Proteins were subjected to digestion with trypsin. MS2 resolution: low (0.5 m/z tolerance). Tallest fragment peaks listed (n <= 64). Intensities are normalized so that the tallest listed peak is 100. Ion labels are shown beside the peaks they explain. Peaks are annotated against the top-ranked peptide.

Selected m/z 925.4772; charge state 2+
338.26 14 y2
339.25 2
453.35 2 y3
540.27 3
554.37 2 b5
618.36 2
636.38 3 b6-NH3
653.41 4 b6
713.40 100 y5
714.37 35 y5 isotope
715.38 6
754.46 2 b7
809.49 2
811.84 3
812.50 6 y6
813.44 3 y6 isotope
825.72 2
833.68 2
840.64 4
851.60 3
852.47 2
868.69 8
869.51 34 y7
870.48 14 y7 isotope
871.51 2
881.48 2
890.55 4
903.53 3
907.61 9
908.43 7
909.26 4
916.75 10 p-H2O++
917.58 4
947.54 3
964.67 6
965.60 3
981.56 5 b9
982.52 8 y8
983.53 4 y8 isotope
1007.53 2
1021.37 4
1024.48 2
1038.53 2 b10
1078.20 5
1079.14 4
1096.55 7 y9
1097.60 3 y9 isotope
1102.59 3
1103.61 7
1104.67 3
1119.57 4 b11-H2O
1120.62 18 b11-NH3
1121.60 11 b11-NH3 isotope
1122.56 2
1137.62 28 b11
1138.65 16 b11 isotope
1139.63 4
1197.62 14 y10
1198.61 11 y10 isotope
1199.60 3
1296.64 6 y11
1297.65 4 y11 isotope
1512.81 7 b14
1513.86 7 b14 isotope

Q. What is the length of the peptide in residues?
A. It contains 16 residues.

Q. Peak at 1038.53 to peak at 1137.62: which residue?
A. That is a gap of 99.09, so it matches valine (V) (residue mass 99.07).

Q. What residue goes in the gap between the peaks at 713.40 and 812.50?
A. A residue mass of 99.07, that of valine (V), matches the observed gap of 99.10.

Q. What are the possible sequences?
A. LPTNQVTNLGVPYDYR
P(correct): 0.99

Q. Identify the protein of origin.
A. Metalloendopeptidase (A0A8W8K9S0), residues 225 to 240 (other genes whose proteins hold it: 3).

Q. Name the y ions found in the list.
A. y2, y3, y5, y6, y7, y8, y9, y10 and y11.

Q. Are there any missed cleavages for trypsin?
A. It has none.